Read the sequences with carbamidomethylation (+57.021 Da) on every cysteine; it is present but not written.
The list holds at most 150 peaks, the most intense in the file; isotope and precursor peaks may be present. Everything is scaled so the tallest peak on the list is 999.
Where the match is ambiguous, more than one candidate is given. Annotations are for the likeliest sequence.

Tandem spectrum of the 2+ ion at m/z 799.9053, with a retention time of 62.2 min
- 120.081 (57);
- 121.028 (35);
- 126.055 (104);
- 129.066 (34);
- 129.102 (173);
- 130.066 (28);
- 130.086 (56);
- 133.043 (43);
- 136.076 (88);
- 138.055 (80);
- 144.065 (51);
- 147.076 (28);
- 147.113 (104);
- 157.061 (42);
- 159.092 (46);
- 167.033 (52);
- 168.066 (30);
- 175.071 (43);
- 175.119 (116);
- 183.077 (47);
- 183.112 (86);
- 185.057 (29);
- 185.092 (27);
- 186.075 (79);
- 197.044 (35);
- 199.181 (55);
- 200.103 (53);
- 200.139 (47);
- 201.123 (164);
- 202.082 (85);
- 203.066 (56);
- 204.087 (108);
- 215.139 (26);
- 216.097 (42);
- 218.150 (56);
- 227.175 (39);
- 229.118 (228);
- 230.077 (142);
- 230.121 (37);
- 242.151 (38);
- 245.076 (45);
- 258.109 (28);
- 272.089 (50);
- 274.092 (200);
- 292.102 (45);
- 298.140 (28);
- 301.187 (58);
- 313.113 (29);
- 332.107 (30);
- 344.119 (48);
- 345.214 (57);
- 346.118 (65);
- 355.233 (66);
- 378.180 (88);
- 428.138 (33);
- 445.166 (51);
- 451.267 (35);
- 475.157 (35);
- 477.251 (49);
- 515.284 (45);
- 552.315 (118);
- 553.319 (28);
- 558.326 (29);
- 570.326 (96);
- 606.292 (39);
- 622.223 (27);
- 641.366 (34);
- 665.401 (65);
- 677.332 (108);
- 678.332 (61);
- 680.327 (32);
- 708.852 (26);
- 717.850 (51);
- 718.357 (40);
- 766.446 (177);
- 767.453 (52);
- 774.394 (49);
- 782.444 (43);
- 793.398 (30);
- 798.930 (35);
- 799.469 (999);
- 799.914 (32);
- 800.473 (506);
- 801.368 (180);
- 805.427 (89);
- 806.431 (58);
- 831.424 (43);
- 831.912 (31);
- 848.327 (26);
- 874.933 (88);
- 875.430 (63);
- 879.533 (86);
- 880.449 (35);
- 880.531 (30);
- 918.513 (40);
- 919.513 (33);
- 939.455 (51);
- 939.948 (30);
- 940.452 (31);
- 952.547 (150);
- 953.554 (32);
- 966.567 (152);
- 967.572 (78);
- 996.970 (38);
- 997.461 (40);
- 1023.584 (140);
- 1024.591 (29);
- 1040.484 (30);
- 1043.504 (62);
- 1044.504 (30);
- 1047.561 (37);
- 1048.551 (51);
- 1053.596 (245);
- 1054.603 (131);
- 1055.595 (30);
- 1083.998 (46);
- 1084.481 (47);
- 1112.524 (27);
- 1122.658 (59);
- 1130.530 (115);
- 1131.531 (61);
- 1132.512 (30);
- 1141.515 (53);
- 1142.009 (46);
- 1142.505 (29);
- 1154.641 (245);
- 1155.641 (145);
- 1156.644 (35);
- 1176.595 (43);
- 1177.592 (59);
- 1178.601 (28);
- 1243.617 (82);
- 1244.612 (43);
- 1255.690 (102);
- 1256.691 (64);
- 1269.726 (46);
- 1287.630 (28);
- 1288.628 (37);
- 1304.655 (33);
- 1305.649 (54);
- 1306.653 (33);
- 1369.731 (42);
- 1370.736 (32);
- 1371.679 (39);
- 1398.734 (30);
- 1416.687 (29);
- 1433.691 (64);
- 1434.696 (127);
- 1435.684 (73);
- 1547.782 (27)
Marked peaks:
* 136.076 = Imm-Y
* 175.119 = y(1)
* 202.082 = a(2)
* 230.077 = b(2)
* 344.119 = b(3)
* 428.138 = b(4)-NH3
* 445.166 = b(4)
* 451.267 = y(3)
* 552.315 = y(4)
* 553.319 = y(4) isotope
* 665.401 = y(5)
* 766.446 = y(6)
* 767.453 = y(6) isotope
* 879.533 = y(7)
* 880.531 = y(7) isotope
* 966.567 = y(8)
* 967.572 = y(8) isotope
* 1053.596 = y(9)
* 1054.603 = y(9) isotope
* 1130.530 = b(11)-H2O
* 1131.531 = b(11)-H2O isotope
* 1154.641 = y(10)
* 1155.641 = y(10) isotope
* 1156.644 = y(10) 2nd isotope
* 1255.690 = y(11)
* 1256.691 = y(11) isotope
* 1369.731 = y(12)
* 1370.736 = y(12) isotope
Best candidate: NDNTTSSLTITYLR
Reliability: 99%
Alternatives: none found
Molecular formula: C67H111N19O26
Theoretical neutral mass: 1597.7948 Da
Precursor error: +0.8 ppm
Matched intensity: 24%
Backbone bonds with an ion: 11 of 13
Protein: B30.2/SPRY domain-containing protein (si:ch211-14a17.10, A0A8P4GA14)
Position in protein: 661-674
Precursor neutral mass: 1597.796 Da
Stretches of unproven order: N1-D2, Y12-L13
Probably co-isolated: IDSSDESNIEQEEIKAEVCAK (3+), giving y(1) 147.113, y(2) 218.150, b(2) 229.118, y(3) 378.180, y(4) 477.251, y(5) 606.292, y(6) 677.332, y(7) 805.427, b(8) 848.327, y(8) 918.513, y(10) 1176.595, y(11) 1304.655, y(12) 1433.691

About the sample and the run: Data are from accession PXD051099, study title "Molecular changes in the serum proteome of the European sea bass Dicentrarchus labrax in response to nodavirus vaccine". The sample material stems from Dicentrarchus labrax. Experimental condition: material: blood serum. The enzyme used for digestion was trypsin. Instrument | Orbitrap Exploris 480.